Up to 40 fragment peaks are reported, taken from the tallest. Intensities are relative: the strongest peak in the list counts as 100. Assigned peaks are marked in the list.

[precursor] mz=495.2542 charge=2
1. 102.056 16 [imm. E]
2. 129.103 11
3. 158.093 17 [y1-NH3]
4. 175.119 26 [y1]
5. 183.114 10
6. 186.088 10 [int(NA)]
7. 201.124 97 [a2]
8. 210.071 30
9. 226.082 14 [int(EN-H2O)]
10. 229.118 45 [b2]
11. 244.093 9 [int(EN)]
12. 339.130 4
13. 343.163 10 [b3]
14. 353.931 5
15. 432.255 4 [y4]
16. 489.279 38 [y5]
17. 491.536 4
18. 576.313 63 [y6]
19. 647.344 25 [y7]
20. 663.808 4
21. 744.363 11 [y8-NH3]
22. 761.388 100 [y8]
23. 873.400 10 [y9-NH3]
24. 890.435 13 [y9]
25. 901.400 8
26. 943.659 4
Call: VENASGGTVR
ID confidence: 0.99
PTMs: none; Chemical formula: C39H68N14O16; Monoisotopic mass: 988.4938 Da; Explained intensity: 86%; From protein: Nucleotide-binding protein BSU11020 (yitK, O06746); Location: 85-94; Taxon: Bacillus subtilis

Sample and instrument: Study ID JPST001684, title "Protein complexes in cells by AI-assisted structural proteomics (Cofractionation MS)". The biological source of the sample is Bacillus subtilis subsp. subtilis str. 168. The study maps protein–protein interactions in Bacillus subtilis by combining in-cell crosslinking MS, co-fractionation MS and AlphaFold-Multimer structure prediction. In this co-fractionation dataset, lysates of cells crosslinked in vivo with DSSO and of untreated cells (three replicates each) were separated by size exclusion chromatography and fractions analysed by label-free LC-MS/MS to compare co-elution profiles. Conditions of this sample: strain: 168. The proteins underwent trypsin digestion. Measurements were performed with Q Exactive as the instrument.